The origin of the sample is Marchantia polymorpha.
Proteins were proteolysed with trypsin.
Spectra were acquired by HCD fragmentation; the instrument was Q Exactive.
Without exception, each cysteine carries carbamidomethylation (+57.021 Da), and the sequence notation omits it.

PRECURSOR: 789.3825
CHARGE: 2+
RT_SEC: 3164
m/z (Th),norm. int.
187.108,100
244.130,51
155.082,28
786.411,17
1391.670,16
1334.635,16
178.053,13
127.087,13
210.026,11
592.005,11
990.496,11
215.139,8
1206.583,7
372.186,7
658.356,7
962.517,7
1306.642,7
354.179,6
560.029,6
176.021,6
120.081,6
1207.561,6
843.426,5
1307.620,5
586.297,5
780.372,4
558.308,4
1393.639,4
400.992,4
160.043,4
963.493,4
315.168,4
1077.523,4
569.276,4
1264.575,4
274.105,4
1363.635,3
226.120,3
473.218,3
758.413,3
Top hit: VRDSSLQGFSEGAGPA, very high, 99%
Mods: none
Molecular formula: C66H104N20O25
Calculated monoisotopic mass: 1576.7481 Da
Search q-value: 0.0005
Observed mass: 1576.750 Da
Termini: one end was not made by the enzyme
Order taken from the database: V1-D3, S4-L6, P15-A16
Fragment ions:
y(2): 187.108
y(3): 244.130
y(4): 315.168
y(5): 372.186
y(13): 1207.561
b(6): 658.356
b(7): 786.411
b(8): 843.426
b(9): 990.496
b(10): 1077.523
b(11): 1206.583
b(13): 1334.635
b(14): 1391.670
y(3)-H2O: 226.120
b(3)-NH3: 354.179
a(7): 758.413
a(13): 1306.642
precursor-H2O 2+: 780.372
int. GP-CO: 127.087
int. GP: 155.082
int. SEG: 274.105
F immonium: 120.081